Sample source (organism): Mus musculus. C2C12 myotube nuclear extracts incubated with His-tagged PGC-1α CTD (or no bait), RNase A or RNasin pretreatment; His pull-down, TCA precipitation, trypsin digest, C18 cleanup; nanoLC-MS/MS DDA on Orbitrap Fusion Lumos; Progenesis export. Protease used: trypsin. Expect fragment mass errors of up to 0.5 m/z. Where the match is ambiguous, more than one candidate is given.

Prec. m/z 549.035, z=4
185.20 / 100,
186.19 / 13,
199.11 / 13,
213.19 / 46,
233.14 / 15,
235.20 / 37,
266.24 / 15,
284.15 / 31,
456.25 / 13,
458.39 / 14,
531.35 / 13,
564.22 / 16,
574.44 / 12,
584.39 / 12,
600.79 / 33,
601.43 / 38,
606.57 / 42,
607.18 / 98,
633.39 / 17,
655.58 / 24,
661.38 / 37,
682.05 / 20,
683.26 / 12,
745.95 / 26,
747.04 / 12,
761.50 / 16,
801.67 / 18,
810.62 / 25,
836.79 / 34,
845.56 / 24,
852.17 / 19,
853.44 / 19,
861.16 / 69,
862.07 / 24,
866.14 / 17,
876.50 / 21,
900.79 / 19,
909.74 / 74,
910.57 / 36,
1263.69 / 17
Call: IVYPTEKVNC(cam)LDKYWHK - near certain, 99%
Modifications: carbamidomethylation on C10; Formula: C102H153N25O27S; Bonds covered: 11 of 16; Protein match: LIM and SH3 domain protein 1 (Lasp1, Q61792); Organism: Mus musculus; Neutral mass: 2192.111 Da
Fragment matches: y_2 at 284.15 | y_4 at 633.39 | y_5 at 761.50 | y_6 at 876.50 | y_9 at 1263.69 | y_10 2+ at 682.05 | y_11 2+ at 745.95 | y_12 2+ at 810.62 | y_13 2+ at 861.16 | y_14 2+ at 909.74 | y_15 3+ at 661.38 | b_2 at 213.19 | b_5 at 574.44 | y_2-H2O at 266.24 | y_12-H2O 2+ at 801.67 | y_13-H2O 2+ at 852.17 | b_14-H2O 2+ at 853.44 | a_2 at 185.20